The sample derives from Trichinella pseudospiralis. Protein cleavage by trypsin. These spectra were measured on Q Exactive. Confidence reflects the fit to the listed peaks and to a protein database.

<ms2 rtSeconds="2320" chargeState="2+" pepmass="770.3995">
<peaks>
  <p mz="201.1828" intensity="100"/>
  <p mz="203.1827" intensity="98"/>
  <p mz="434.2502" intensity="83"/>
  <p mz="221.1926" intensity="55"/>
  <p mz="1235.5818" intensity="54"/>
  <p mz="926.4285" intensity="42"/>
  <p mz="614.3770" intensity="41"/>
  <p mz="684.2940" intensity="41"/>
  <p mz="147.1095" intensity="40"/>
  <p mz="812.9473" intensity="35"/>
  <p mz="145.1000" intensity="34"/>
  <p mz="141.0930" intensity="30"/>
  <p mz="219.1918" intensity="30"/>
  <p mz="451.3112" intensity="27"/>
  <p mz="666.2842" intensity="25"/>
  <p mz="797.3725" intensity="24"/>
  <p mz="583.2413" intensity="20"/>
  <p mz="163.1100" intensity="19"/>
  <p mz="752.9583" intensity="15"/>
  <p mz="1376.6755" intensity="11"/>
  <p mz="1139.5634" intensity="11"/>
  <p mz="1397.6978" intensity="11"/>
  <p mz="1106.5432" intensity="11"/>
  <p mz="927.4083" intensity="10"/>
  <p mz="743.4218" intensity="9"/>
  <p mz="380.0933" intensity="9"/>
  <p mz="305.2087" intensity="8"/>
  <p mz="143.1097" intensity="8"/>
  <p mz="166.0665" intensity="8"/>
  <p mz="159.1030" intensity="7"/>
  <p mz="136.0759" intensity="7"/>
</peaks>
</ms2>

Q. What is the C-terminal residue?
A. K (lysine).

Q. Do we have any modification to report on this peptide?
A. Yes, it bears an iTRAQ 8-plex tag on the N-terminus, methylthio (MMTS) blocking on C2 and an iTRAQ 8-plex tag on K7.

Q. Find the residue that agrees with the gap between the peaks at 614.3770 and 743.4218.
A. The step is 129.0448; glutamate (E) has residue mass 129.0426 and matches it.

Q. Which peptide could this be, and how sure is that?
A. (+304.21)-EC(+45.99)TIEYK(+304.21)
Confidence: 0.99

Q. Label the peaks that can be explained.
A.
ion	m/z
imm(Y)	136.0759
tag ion	305.2087
b1	434.2502
y1	451.3112
b2	583.2413
y2	614.3770
b3-H2O	666.2842
b3	684.2940
y3	743.4218
b4	797.3725
b5	926.4285
y6	1106.5432

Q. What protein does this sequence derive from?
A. Uncharacterized protein (T4D_9123, A0A0V1G001), residues 381 to 387 (other genes whose proteins hold it: 5).

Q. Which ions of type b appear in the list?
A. b1, b2, b3, b4 and b5.

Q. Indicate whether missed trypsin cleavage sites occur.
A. No.